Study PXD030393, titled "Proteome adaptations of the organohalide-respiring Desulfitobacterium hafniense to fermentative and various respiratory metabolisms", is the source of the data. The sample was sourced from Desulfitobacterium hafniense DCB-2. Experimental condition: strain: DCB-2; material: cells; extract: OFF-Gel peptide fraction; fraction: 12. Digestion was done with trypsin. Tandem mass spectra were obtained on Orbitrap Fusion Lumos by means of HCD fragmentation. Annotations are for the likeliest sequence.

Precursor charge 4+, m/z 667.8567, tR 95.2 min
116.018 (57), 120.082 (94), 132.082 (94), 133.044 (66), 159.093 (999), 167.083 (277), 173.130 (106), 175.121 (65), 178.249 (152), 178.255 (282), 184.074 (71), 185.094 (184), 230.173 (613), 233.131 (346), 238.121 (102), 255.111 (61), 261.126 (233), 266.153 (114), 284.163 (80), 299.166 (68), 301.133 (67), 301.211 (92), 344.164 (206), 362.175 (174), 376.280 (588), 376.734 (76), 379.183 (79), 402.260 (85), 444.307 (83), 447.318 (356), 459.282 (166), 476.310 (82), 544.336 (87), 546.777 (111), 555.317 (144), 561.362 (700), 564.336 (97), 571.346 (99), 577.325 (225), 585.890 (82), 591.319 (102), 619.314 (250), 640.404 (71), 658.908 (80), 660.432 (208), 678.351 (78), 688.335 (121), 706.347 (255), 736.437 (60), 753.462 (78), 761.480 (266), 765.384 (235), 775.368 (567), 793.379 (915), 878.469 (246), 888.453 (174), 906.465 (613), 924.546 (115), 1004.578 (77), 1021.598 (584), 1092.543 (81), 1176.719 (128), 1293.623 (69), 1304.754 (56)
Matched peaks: 376.280: y1 +K(tmt); 447.318: y2 +A; 561.362: y3 +N; 660.432: y4 +V; 761.480: y5 +T; 924.546: y6 +Y; 1021.598: y7 +P; 1304.754: y10 +PSV; 301.211: b1 +(tmt)-A; 402.260: b2 +T; 459.282: b3 +G; 619.314: b4 +C(cam); 706.347: b5 +S; 793.379: b6 +S; 906.465: b7 +I; 1092.543: b8 +W; 1293.623: b11 +GGS; 544.336: y3-NH3; 1004.578: y7-NH3; 688.335: b5-H2O; 775.368: b6-H2O; 888.453: b7-H2O; 591.319: a4; 678.351: a5; 765.384: a6; 878.469: a7; 167.083: int. PS-H2O; 185.094: int. PS; 233.131: int. PY-CO; 261.126: int. PY; 266.153: int. PSV-H2O; 284.163: int. PSV; 301.133: int. WGG; 344.164: int. PYT-H2O; 362.175: int. PYT; 133.044: imm. C(cam); 159.093: imm. W; 230.173: whole tag
Rank 1: (tmt)-ATGC(cam)SSIWGGSAPSVPYTVNAK(tmt)
Assignment confidence: very strong
Modified residues: a TMT 6/10/11-plex tag on the N-terminus, carbamidomethylation on C4 and a TMT 6/10/11-plex tag on K22; Elemental formula: C112[13C]8H188N28[15N]2O36S; Theoretical neutral mass: 2667.3732 Da; Cleavages seen: 17 of 21; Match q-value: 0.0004; Protein match: Pyruvate:ferredoxin oxidoreductase (Dhaf_0054, B8FY18); Position in protein: 839-860; Neutral mass: 2667.398 Da; Termini: one end was not made by the enzyme; Residues whose order the peaks leave open: G9-S11, P13-V15